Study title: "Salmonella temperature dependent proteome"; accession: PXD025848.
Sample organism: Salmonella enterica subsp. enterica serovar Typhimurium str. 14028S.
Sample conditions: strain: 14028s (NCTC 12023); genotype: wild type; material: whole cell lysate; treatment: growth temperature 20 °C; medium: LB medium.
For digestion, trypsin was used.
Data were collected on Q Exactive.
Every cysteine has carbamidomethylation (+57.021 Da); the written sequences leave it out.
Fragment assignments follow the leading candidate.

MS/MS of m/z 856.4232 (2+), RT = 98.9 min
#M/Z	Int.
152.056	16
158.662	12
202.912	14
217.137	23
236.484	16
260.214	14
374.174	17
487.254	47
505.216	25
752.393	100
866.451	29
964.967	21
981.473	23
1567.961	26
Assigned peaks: 752.393 y(7); 487.254 y(4); 866.451 y(8); 505.216 b(4); 217.137 a(2); 981.473 y(9); 374.174 internal-IME
Best match: MIMEILDNPPAPNEK - very likely
Modifications: none | Elemental formula: C74H122N18O24S2 | Error: -0.1 ppm | Explained intensity: 69% | Measured neutral mass: 1710.832 Da | Residues whose order the peaks leave open: M1-E4, P9-A11, P12-K15